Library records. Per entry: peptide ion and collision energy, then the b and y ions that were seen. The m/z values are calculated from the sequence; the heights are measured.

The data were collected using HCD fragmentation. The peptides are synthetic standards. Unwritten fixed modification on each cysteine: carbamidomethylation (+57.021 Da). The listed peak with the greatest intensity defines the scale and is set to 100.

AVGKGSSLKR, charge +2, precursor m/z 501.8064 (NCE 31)
171.113; 16.0 <b2+>
175.119; 35.0 <y1+>
228.134; 8.0 <b3+>
303.214; 4.0 <y2+>
324.195; 4.0 <y6++>
356.229; 2.0 <b4+>
388.243; 20.0 <y7++>
413.251; 3.0 <b5+>
416.298; 2.0 <y3+>
416.754; 100.0 <y8++>
466.288; 28.0 <y9++>
500.283; 2.0 <b6+>
503.330; 6.0 <y4+>
587.315; 6.0 <b7+>
590.362; 13.0 <y5+>
647.383; 86.0 <y6+>
700.399; 2.0 <b8+>
775.478; 7.0 <y7+>
828.494; 3.0 <b9+>
832.500; 58.0 <y8+>

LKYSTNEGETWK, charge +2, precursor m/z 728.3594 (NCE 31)
147.113; 11.0 <y1+>
242.186; 36.0 <b2+>
333.192; 9.0 <y2+>
405.250; 17.0 <b3+>
434.240; 11.0 <y3+>
492.282; 4.0 <b4+>
620.304; 10.0 <y5+>
671.817; 42.0 <y11++>
749.346; 4.0 <y6+>
863.389; 12.0 <y7+>
964.437; 17.0 <y8+>
1022.479; 4.0 <b9+>
1051.469; 44.0 <y9+>
1123.527; 3.0 <b10+>
1214.532; 100.0 <y10+>

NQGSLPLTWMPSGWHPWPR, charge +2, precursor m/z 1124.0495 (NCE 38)
175.119; 11.0 <y1+>
243.109; 59.0 <b2+>
272.172; 18.0 <y2+>
300.130; 17.0 <b3+>
387.162; 23.0 <b4+>
458.251; 3.0 <y3+>
555.304; 58.0 <y4+>
560.278; 2.0 <y9++>
692.363; 16.0 <y5+>
935.464; 7.0 <y7+>
1022.495; 8.0 <y8+>
1119.548; 100.0 <y9+>
1250.589; 34.0 <y10+>
1436.668; 21.0 <y11+>
1537.716; 14.0 <y12+>
1650.800; 3.0 <y13+>
1747.853; 19.0 <y14+>

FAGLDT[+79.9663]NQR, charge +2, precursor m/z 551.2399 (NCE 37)
175.119; 40.0 <y1+>
219.113; 100.0 <b2+>
276.134; 80.0 <b3+>
303.178; 19.0 <y2+>
413.676; 8.0 <y6++>
417.220; 55.0 <y3+>
713.261; 28.0 <y5+>
826.345; 7.0 <y6+>
883.367; 44.0 <y7+>
954.404; 16.0 <y8+>

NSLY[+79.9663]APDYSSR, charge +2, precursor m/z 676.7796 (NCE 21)
175.119; 2.0 <y1+>
202.082; 20.0 <b2+>
262.151; 2.0 <y2+>
315.166; 35.0 <b3+>
349.183; 9.0 <y3+>
512.246; 9.0 <y4+>
558.196; 41.0 <b4+>
576.242; 76.0 <y9++>
619.758; 31.0 <y10++>
627.273; 4.0 <y5+>
629.233; 28.0 <b5+>
724.326; 81.0 <y6+>
795.363; 65.0 <y7+>
1004.376; 2.0 <b8+>
1038.393; 100.0 <y8+>
1151.477; 20.0 <y9+>

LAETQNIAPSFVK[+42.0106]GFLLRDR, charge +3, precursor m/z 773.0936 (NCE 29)
175.119; 7.0 <y1+>
185.128; 19.0 <b2+>
314.171; 7.0 <b3+>
415.219; 4.0 <b4+>
543.277; 2.0 <b5+>
646.877; 2.0 <y10++>
657.320; 4.0 <b6+>
690.393; 2.0 <y11++>
738.920; 51.0 <y12++>
770.404; 3.0 <b7+>
774.438; 100.0 <y13++>
830.980; 35.0 <y14++>
879.975; 3.0 <b16++>
888.002; 63.0 <y15++>
952.031; 29.0 <y16++>
1002.555; 32.0 <y17++>
1067.076; 18.0 <y18++>
1102.595; 6.0 <y19++>

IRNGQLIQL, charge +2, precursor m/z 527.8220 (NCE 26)
132.102; 6.0 <y1+>
260.160; 31.0 <y2+>
270.192; 2.0 <b2+>
285.161; 2.0 <b5++>
341.703; 16.0 <b6++>
373.245; 4.0 <y3+>
398.245; 11.0 <b7++>
462.275; 11.0 <b8++>
569.315; 16.0 <b5+>
682.399; 61.0 <b6+>
795.484; 100.0 <b7+>
923.542; 14.0 <b8+>
941.553; 2.0 <y8+>